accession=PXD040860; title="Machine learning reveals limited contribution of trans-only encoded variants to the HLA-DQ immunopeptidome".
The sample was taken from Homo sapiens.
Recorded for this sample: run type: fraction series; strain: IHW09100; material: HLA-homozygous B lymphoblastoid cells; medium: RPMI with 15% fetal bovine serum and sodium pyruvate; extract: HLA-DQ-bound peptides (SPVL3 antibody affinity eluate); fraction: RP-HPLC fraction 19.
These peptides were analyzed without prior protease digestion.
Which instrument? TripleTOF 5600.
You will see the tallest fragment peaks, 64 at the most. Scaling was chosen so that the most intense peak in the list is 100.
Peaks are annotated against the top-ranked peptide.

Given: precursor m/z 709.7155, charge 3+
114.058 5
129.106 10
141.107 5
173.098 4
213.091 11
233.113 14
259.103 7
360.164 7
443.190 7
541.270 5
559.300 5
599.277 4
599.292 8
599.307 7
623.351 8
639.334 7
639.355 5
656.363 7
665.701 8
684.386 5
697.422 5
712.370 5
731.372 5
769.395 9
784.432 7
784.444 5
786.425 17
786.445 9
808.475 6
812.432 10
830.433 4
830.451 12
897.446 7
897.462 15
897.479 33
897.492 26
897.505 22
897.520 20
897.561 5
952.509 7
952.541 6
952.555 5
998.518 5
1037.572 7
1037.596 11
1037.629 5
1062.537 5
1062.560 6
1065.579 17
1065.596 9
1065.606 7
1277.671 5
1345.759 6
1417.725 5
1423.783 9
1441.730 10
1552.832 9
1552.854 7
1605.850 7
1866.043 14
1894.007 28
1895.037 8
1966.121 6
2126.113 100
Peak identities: 233.113 is y2 +VD; 1062.537 is y10; 114.058 is b1 +(ac)-A; 443.190 is b5; 599.292 is b6 +R; 712.370 is b7 +I; 769.395 is b8 +G; 897.492 is b9 +K; 1065.579 is b11 +PA; 1277.671 is b13 +PD; 639.334 is b13(2+); 1552.832 is b15 +FK; 812.432 is b16(2+) +A; 1895.037 is b19 +TAV; 998.518 is y20-H2O(2+); 1605.850 is b16-H2O; 684.386 is a7; 1037.596 is a11; 259.103 is internal-SGN
Putative peptide: (ac)-ASGNARIGKPAPDFKATAVVD, probability 99%
Intensity explained: 26%
Protein match: Peroxiredoxin-2 (PRDX2, P32119)
Residues: 2-22
Precursor neutral mass: 2126.125 Da
Order not fixed by the main ion series: S2-A5, P10-A11, P12-D13, F14-K15, T17-V19, V20-D21